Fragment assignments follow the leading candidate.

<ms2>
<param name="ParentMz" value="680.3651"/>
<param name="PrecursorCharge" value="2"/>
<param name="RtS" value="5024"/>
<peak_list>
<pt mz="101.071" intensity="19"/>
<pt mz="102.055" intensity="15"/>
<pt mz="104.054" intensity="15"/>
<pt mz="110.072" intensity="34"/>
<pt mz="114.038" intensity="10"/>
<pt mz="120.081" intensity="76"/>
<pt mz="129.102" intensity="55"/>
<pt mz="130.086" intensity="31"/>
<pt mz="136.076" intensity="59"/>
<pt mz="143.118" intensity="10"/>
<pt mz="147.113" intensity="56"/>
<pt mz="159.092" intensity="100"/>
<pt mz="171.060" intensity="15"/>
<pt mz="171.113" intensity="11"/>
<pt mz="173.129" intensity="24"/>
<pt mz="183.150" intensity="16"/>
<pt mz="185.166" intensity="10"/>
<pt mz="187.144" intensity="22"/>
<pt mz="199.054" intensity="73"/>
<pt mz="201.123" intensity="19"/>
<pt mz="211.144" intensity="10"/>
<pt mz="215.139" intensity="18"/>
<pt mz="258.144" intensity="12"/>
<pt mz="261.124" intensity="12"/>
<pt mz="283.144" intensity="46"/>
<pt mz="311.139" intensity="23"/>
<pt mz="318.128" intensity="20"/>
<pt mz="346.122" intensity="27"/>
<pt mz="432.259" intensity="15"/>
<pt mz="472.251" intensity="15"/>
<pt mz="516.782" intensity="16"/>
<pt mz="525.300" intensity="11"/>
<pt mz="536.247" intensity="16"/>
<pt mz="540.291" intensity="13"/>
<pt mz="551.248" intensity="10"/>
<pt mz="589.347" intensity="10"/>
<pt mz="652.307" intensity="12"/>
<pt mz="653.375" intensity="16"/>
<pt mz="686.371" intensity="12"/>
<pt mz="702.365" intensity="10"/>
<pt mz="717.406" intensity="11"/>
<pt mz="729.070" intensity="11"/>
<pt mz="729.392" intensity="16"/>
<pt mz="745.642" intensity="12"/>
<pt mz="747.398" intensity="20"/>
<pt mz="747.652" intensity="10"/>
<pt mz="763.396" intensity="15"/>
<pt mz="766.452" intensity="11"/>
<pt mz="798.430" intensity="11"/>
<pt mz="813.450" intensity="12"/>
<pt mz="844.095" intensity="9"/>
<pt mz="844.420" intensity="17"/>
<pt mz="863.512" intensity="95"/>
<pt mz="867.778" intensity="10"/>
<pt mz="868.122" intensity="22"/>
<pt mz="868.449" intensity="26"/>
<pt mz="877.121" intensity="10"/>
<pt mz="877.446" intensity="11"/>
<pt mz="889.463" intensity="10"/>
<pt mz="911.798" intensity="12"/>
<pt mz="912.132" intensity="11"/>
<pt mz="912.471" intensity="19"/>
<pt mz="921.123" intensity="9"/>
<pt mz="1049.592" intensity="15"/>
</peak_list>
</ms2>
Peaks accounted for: {"101.07": "immonium Q", "110.07": "immonium H", "120.08": "immonium F", "129.10": "y1-H2O", "130.09": "y1-NH3", "136.08": "immonium Y", "147.11": "y1", "159.09": "immonium W", "183.15": "PL-CO internal", "211.14": "PL internal", "258.14": "y2-NH3", "283.14": "a2", "311.14": "b2", "432.26": "y8²⁺", "516.78": "y9-NH3²⁺", "525.30": "y9²⁺", "540.29": "y5", "589.35": "PLLAGH internal", "653.38": "y6", "766.45": "y7", "863.51": "y8", "1049.59": "y9"}
Call: YFWPLLAGHQK (confident, 99%)
Monoisotopic mass: 1358.7135 Da
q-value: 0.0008
Protein's organism: Mus musculus
Precursor neutral mass: 1358.716 Da
Order not shown by the fragments: Y1-F2, A7-Q10

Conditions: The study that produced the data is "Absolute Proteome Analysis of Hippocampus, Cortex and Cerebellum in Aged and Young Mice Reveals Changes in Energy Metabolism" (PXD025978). Sample: Mus musculus. Conditions of this sample: strain: C57BL/10J; extract: SDS lysate, MED FASP LysC and trypsin digest. Peptides were produced with trypsin as the protease. MS/MS on Q Exactive HF, fragmentation by HCD.